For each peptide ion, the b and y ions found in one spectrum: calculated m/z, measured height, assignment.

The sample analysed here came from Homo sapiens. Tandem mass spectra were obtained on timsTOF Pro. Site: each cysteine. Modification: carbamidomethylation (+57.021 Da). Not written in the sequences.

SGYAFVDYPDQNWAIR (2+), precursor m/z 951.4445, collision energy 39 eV
308.1241 29 = b(3)+, 359.2401 30 = y(3)+, 526.2296 67 = b(5)+, 625.2980 100 = b(6)+
740.3250 79 = b(7)+, 903.3883 53 = b(8)+, 999.5007 60 = y(8)+, 1162.5640 31 = y(9)+
1277.5909 16 = y(10)+, 1376.6593 71 = y(11)+, 1523.7278 53 = y(12)+

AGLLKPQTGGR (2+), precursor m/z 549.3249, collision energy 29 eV
242.1499 90 = b(3)+, 289.1619 69 = y(3)+, 355.2340 21 = b(4)+, 390.2096 45 = y(4)+
615.3209 100 = y(6)+, 743.4159 28 = y(7)+

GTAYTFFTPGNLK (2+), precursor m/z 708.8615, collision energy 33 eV
230.1135 45 = b(3)+, 260.1969 7 = y(2)+, 374.2398 34 = y(3)+, 393.1768 40 = b(4)+
431.2613 19 = y(4)+, 494.2245 33 = b(5)+, 528.3140 79 = y(5)+, 629.3617 60 = y(6)+
641.2930 45 = b(6)+, 776.4301 53 = y(7)+, 788.3614 17 = b(7)+, 889.4091 7 = b(8)+
923.4985 41 = y(8)+, 986.4618 20 = b(9)+, 1024.5463 100 = y(9)+, 1043.4833 7 = b(10)+
1157.5262 18 = b(11)+, 1187.6095 9 = y(10)+, 1258.6466 7 = y(11)+

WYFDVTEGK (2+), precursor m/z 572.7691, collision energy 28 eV
350.1499 39 = b(2)+, 434.2245 48 = y(4)+, 497.2183 44 = b(3)+, 533.2930 8 = y(5)+
648.3199 53 = y(6)+, 795.3883 100 = y(7)+, 958.4517 18 = y(8)+

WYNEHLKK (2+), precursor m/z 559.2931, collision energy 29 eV
275.2078 46 = y(2)+, 388.2918 100 = y(3)+, 464.1928 39 = b(3)+, 525.3508 36 = y(4)+
593.2354 19 = b(4)+, 654.3933 22 = y(5)+, 768.4363 44 = y(6)+, 931.4996 53 = y(7)+

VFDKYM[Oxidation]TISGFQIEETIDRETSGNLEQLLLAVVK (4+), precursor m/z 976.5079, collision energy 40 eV
345.2496 76 = y(3)+, 416.2867 42 = y(4)+, 451.2098 100 = b(7)++, 529.3708 23 = y(5)+
551.2679 12 = b(9)++, 563.3657 42 = y(10)++, 579.7786 61 = b(10)++, 642.4549 57 = y(6)+
717.3421 37 = b(12)++, 755.5389 33 = y(7)+, 773.8842 27 = b(13)++, 883.5975 85 = y(8)+
901.4124 31 = b(7)+, 943.0231 34 = y(17)++, 999.5651 26 = y(18)++, 1012.6401 52 = y(9)+
1014.4965 25 = b(8)+, 1050.0890 40 = y(19)++, 1114.6102 43 = y(20)++, 1125.7241 60 = y(10)+
1145.5566 9 = b(19)++, 1158.5499 31 = b(10)+, 1179.1316 61 = y(21)++, 1235.6736 9 = y(22)++
1296.7886 35 = y(12)+, 1299.7029 26 = y(23)++, 1305.6184 53 = b(11)+, 1389.6500 30 = b(24)++
1433.6770 12 = b(12)+, 1445.2638 69 = y(26)++, 1446.1920 23 = b(25)++, 1546.7610 41 = b(13)+
1574.7426 52 = b(27)++

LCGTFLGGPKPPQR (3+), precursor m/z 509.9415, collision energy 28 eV
303.1775 30 = y(2)+, 390.2298 28 = y(7)++, 400.2303 24 = y(3)+, 418.7405 61 = y(8)++
475.2825 33 = y(9)++, 497.2831 100 = y(4)+, 548.8167 18 = y(10)++, 579.2595 11 = b(5)+
599.3406 11 = y(11)++, 613.3235 12 = b(12)++, 625.3780 5 = y(5)+, 627.8513 64 = y(12)++
707.8666 26 = y(13)++, 722.4308 13 = y(6)+, 779.4523 28 = y(7)+, 806.3865 20 = b(8)+
836.4737 30 = y(8)+, 903.4393 33 = b(9)+, 949.5578 30 = y(9)+, 1096.6262 25 = y(10)+
1197.6738 16 = y(11)+

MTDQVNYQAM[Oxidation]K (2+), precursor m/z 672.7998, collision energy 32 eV
365.1853 78 = y(3)+, 476.1810 66 = b(4)+, 575.2494 95 = b(5)+, 656.3073 12 = y(5)+
770.3502 100 = y(6)+, 852.3557 45 = b(7)+, 869.4186 37 = y(7)+, 997.4772 70 = y(8)+
1112.5040 54 = y(9)+, 1213.5518 25 = y(10)+

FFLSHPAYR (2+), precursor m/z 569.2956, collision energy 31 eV
295.1441 33 = b(2)+, 338.1823 38 = y(2)+, 408.2282 13 = b(3)+, 409.2194 20 = y(3)+
506.2722 100 = y(4)+, 632.3191 18 = b(5)+, 643.3311 33 = y(5)+, 729.3719 28 = b(6)+
730.3631 53 = y(6)+, 843.4471 47 = y(7)+, 990.5156 5 = y(8)+

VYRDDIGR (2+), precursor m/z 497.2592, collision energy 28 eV
345.2245 66 = y(3)+, 419.2401 28 = b(3)+, 460.2514 42 = y(4)+, 534.2671 12 = b(4)+
575.2784 15 = y(5)+, 649.2940 100 = b(5)+, 762.3781 28 = b(6)+, 819.3995 23 = b(7)+

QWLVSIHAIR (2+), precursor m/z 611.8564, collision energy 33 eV
288.2030 73 = y(2)+, 315.1452 79 = b(2)+, 359.2401 87 = y(3)+, 428.2292 84 = b(3)+
496.2990 13 = y(4)+, 609.3831 76 = y(5)+, 696.4152 100 = y(6)+, 795.4835 86 = y(7)+
908.5676 37 = y(8)+, 935.5098 14 = b(8)+, 1048.5939 73 = b(9)+, 1094.6470 33 = y(9)+

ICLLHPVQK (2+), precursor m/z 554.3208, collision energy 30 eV
274.1220 30 = b(2)+, 387.2061 100 = b(3)+, 471.2926 98 = y(4)+, 500.2901 38 = b(4)+
608.3515 64 = y(5)+, 637.3490 30 = b(5)+, 721.4355 59 = y(6)+, 833.4702 88 = b(7)+